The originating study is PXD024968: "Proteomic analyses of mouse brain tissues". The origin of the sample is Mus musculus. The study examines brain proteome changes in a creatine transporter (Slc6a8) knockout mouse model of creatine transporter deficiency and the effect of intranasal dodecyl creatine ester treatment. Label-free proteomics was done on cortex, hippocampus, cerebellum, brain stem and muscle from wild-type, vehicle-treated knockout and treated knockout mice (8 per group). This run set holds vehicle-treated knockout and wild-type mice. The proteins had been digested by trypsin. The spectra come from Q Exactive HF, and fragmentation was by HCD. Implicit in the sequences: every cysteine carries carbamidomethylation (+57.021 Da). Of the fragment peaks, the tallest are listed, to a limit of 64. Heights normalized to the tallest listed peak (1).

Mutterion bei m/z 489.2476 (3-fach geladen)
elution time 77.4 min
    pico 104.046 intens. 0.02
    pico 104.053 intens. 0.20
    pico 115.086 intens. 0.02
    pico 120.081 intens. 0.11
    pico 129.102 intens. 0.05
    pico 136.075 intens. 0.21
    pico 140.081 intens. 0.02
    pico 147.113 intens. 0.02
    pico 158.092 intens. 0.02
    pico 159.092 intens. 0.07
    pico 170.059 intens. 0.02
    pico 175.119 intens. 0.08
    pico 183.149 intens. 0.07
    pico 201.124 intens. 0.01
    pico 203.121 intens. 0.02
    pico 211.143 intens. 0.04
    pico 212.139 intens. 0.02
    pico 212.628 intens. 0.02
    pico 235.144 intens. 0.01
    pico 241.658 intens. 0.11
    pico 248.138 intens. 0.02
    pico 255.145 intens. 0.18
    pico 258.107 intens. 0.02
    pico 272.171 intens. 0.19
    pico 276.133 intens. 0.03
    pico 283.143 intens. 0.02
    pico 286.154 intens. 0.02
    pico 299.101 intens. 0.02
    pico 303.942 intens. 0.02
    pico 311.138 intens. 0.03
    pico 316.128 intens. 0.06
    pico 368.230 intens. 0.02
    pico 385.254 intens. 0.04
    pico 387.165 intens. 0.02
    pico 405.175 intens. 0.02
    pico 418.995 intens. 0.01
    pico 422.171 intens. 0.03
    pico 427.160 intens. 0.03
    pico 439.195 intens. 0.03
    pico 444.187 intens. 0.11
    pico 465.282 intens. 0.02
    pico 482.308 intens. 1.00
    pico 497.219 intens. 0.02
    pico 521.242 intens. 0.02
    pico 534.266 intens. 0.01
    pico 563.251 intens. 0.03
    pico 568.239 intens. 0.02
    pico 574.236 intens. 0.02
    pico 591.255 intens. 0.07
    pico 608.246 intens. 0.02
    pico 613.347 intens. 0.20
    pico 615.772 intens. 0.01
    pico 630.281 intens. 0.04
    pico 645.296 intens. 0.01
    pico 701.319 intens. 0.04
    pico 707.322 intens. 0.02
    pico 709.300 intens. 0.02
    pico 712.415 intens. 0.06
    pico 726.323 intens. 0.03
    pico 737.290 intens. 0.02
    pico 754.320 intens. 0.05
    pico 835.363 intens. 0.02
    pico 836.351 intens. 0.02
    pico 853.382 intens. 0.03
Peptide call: WEQFYVMPLPR
Chance of being right: 0.99
Modifications: none | Elemental formula: C71H100N16O16S | Calculated monoisotopic mass: 1464.7224 Da | Neutral mass: 1464.721 Da | Residues whose order the peaks leave open: W1-E2
Identified fragments: 104.053 is imm. M; 120.081 is imm. F; 136.075 is imm. Y; 158.092 is y(1)-NH3; 159.092 is imm. W; 175.119 is y(1); 183.149 is internal PL-CO; 211.143 is internal PL; 241.658 is y(4)²⁺; 248.138 is internal QF-CO; 255.145 is y(2)-NH3; 258.107 is internal EQ; 272.171 is y(2); 276.133 is internal QF; 283.143 is internal FY-CO; 311.138 is internal FY; 316.128 is b(2); 368.230 is y(3)-NH3; 385.254 is y(3); 387.165 is internal EQF-H2O; 405.175 is internal EQF; 427.160 is b(3)-NH3; 439.195 is internal QFY; 444.187 is b(3); 465.282 is y(4)-NH3; 482.308 is y(4); 568.239 is internal EQFY; 591.255 is b(4); 613.347 is y(5); 712.415 is y(6); 726.323 is a(5); 737.290 is b(5)-NH3; 754.320 is b(5); 853.382 is b(6)